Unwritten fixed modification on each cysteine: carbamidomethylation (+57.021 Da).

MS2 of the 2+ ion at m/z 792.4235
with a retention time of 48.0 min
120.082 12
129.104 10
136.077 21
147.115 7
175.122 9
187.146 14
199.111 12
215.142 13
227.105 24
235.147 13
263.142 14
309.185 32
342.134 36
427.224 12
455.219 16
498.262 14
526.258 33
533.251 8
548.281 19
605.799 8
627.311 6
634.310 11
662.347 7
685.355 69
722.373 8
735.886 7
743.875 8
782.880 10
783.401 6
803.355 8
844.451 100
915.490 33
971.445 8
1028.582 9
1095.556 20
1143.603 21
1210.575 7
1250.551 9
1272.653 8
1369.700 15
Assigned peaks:
y1 +K: 147.115
y5: 634.310
y7 +PI: 844.451
y8 +A: 915.490
y9 +L: 1028.582
y10 +D: 1143.603
y11 +E: 1272.653
y12 +P: 1369.700
y12^2+: 685.355
y13^2+ +T: 735.886
b2 +IT: 215.142
y1-H2O: 129.104
b7-H2O: 722.373
a2: 187.146
int TP: 199.111
int PE: 227.105
int PED: 342.134
int PEDL: 455.219
int PEDLA: 526.258
Sequences that fit:
  ITPEDLAPITEQEK - 0.99
Mass error: +14.8 ppm
Share of listed intensity explained: 64%
Bonds covered: 9 of 13
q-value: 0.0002
Protein match: Penicillin-binding protein 2 (RAK27_06290, A0AAW9K055)
Protein positions: 161-174
Residues whose order the peaks leave open: P8-I9, T10-E13

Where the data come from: Conditions of this sample: material: bacterial cells; medium: meat simulation medium; time: exponential growth phase. Proteins were cut into peptides with trypsin. The measurements used Q Exactive HF-X as the mass spectrometer and HCD for fragmentation.